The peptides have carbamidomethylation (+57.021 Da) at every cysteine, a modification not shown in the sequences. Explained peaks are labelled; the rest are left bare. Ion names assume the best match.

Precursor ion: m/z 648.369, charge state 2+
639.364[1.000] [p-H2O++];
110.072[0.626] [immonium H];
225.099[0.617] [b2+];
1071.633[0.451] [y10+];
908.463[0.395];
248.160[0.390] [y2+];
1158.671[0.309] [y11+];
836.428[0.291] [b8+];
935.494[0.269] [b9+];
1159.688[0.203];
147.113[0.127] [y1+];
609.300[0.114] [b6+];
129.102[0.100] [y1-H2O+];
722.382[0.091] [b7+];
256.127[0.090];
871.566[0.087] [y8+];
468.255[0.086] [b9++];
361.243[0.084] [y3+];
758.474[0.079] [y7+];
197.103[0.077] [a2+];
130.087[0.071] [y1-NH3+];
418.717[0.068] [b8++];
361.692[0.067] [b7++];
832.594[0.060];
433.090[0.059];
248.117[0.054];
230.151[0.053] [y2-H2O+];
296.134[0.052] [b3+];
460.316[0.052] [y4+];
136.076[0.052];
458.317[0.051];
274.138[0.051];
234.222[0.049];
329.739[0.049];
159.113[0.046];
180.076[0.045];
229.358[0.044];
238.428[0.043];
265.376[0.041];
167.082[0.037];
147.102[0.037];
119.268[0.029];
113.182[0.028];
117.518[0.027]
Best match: HSAELALNVITK
Certainty: 0.99
Modified residues: none; Explained intensity: 78%; Bond coverage: 11 of 11; Protein: Cyclin-H (CCNH, P51946); Neutral mass: 1294.723 Da; Stretches of unproven order: none

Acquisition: Sample source (organism): Homo sapiens. The spectra were recorded with HCD fragmentation.